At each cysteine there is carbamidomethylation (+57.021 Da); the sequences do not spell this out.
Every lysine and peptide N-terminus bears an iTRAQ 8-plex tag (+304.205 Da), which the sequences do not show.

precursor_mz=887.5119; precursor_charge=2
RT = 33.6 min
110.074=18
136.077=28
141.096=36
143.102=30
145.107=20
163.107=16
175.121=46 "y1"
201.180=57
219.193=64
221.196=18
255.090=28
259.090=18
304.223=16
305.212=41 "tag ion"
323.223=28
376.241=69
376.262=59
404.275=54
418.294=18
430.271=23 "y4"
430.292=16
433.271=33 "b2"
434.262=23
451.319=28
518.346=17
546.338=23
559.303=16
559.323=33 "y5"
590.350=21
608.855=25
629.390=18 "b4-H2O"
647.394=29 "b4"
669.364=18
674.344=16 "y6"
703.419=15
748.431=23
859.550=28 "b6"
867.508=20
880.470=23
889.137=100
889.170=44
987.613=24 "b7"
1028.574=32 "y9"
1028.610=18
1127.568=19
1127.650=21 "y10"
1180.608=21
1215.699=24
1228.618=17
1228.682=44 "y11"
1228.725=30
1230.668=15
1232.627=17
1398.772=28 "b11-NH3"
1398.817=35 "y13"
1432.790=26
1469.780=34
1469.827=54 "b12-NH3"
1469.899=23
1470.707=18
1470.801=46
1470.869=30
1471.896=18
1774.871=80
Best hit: AGITVIQIDEAALR - secure
PTMs: only the fixed ones; Molecular formula: C71[13C]7H136N21[15N]O24; Calculated monoisotopic mass: 1773.0303 Da; Precursor error: -11.9 ppm; Bond coverage: 11 of 13; Precursor neutral mass: 1773.009 Da; Order not fixed by the main ion series: A11-L13

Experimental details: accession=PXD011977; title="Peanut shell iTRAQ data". Sample from Arachis hypogaea. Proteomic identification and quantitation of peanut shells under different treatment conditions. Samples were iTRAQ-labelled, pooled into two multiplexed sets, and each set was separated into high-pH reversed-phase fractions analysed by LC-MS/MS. Conditions of this sample: run type: fraction series; material: shell; extract: high-pH reversed-phase peptide fraction; itraq channels: mixed treatment conditions. Digestion protease: trypsin. For these measurements the instrument was TripleTOF 5600.